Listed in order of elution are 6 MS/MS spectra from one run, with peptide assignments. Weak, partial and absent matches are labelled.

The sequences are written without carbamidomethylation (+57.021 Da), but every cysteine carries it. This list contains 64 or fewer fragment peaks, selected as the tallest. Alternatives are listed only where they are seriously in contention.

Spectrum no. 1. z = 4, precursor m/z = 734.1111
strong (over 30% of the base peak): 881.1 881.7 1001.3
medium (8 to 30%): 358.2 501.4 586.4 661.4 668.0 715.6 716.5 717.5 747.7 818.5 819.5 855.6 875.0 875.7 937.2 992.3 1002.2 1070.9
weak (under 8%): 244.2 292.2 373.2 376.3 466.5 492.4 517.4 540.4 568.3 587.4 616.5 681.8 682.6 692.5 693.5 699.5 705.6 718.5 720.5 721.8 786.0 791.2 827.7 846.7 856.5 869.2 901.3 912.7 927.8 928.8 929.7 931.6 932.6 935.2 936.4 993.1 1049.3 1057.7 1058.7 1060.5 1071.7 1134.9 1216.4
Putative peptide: YKPTSN(deam)GRRGMTTSDFAEITTDKPEK via the M+2 peak 90%
Chemical formula: C124H199N35O45S; Intensity explained: 48%; Organism: Bacillus subtilis
Peak annotations: 292.2 [b2], 373.2 [y3], 501.4 [y4], 616.5 [y5], 668.0 [b18+++], 692.5 [b6], 717.5 [y6], 718.5 [y6 M+1], 747.7 [y20+++], 818.5 [y7], 819.5 [y7 M+1], 827.7 [b15++], 875.0 [y24-H2O+++], 881.1 [y24+++], 931.6 [y8], 932.6 [y8 M+1], 992.3 [b18-H2O++], 1001.3 [b18++], 1057.7 [b19++], 1060.5 [y9], 1216.4 [b22++]

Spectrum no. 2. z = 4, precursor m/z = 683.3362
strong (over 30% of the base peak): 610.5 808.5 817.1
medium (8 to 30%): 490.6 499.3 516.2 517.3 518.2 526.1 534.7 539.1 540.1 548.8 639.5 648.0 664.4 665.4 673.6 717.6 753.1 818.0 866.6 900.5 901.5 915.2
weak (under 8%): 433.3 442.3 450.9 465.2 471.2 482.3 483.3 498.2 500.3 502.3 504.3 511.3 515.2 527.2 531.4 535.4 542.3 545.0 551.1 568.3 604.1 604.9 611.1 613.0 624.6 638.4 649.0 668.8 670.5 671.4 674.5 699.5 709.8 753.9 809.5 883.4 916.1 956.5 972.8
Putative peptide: ATRVNEDNPVQAWINHDQNLHEK via the M+2 peak 80%; ATRVNEDNPVQAWINHDQN(deam)LHEK via the M+1 peak 10%
Organism: Bacillus subtilis
Peak annotations under the best match: 499.3 [b9++], 526.1 [y4], 527.2 [y4 M+1], 542.3 [b5], 548.8 [b10++], 610.5 [y15+++], 639.5 [b12-H2O++], 671.4 [b6], 717.6 [y11++], 753.1 [y12++], 817.1 [y13++], 866.6 [y14++], 900.5 [b8], 901.5 [b8 M+1]

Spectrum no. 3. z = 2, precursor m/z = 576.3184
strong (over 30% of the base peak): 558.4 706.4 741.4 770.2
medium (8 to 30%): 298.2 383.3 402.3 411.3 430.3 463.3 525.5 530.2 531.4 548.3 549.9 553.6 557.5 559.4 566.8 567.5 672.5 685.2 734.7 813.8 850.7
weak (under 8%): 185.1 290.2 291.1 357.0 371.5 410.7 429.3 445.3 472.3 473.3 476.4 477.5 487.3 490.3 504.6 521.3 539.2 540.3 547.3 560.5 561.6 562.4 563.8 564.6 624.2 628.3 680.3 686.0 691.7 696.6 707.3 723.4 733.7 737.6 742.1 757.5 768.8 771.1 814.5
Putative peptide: IALLPGDGIGPE 98%
Chemical formula: C52H86N12O17; Intensity explained: 30%; Organism: Bacillus subtilis; Peptide ends: one end was not made by the enzyme
Peak annotations: 185.1 [b2], 298.2 [b3], 383.3 [a4], 411.3 [b4], 472.3 [y5], 490.3 [b5-H2O], 547.3 [b6-H2O], 567.5 [precursor-H2O++], 680.3 [b7], 723.4 [y8-H2O], 737.6 [b8], 741.4 [y8], 850.7 [b9]

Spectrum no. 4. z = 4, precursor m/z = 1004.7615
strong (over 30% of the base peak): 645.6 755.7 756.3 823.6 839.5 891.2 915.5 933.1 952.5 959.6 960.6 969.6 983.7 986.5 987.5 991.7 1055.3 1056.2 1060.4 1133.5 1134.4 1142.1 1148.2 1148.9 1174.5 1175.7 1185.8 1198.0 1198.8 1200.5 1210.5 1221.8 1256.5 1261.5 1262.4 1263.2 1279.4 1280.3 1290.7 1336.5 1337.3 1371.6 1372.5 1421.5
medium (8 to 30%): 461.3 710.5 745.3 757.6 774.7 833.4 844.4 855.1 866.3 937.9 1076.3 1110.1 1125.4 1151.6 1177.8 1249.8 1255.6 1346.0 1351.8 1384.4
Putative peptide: VIGVGGGGN(deam)NAVNRMIENEVQGVEYIAVNTDAQALNLSK via the M+1 peak 60%
Peak annotations: 461.3 [y4], 645.6 [y6], 844.4 [y8], 959.6 [y9], 991.7 [b20++], 1060.4 [y10], 1133.5 [b23++], 1174.5 [y11], 1198.0 [b24++], 1255.6 [y12-H2O], 1336.5 [b26++], 1371.6 [b27++], 1421.5 [b28++]

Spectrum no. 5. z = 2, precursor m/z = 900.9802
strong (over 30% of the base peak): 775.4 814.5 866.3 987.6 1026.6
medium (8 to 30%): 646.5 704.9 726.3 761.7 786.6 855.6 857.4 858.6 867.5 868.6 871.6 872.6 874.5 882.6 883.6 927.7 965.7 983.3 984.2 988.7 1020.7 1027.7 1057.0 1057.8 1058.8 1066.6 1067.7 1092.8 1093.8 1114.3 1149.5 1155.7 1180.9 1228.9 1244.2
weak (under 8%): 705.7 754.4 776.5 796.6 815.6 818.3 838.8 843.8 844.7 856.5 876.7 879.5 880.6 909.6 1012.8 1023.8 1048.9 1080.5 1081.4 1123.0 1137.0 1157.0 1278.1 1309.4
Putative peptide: WGSEIAAVLVEPIVGNF 65%
Peak annotations: 646.5 [y6], 775.4 [y7], 776.5 [y7 M+1], 796.6 [b8-H2O], 814.5 [b8], 815.6 [b8 M+1], 874.5 [y8], 909.6 [b9-H2O], 927.7 [b9], 987.6 [y9], 988.7 [y9 M+1], 1026.6 [b10], 1027.7 [b10 M+1], 1155.7 [b11], 1228.9 [y12]

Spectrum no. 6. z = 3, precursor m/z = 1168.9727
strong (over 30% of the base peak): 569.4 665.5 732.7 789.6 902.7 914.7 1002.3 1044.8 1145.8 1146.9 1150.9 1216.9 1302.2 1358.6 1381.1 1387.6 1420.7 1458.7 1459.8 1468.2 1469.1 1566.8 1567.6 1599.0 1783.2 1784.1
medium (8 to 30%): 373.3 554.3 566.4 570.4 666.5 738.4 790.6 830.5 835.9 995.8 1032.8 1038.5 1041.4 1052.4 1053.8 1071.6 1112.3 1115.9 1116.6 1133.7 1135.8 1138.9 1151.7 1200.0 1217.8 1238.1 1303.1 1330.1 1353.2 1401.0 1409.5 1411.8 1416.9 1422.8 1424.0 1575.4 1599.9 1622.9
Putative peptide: QAGVPIVPGSQGIIENVEEAVSLANEIGYPVIIK via the M+1 peak 50%; QAGVPIVPGSQGIIEN(deam)VEEAVSLANEIGYPVIIK 15%; QAGVPIVPGSQ(deam)GIIENVEEAVSLANEIGYPVIIK 10%
Peak annotations under the best match: 373.3 [y3], 566.4 [b6], 569.4 [y5], 570.4 [y5 M+1], 665.5 [b7], 666.5 [b7 M+1], 732.7 [y6], 789.6 [y7], 790.6 [y7 M+1], 830.5 [b17++], 902.7 [y8], 1044.8 [b21++], 1135.8 [b23-H2O++], 1145.8 [y10], 1146.9 [y10 M+1], 1150.9 [y21++], 1216.9 [y11], 1217.8 [y11 M+1], 1330.1 [y12], 1358.6 [b27++], 1416.9 [y13], 1420.7 [y27++], 1468.2 [b29++], 1566.8 [b31++], 1622.9 [b32++]

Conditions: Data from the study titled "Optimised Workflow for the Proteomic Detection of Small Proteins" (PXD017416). Source species: Bacillus subtilis subsp. subtilis str. 168. Experimental condition: strain: 168 trp+; material: cells (intracellular proteins); extract: Lys-C digest; method: LTQ Orbitrap Elite, CID. Method used for fragmentation: CID. Low-resolution MS/MS; allow 0.5 m/z on fragment masses.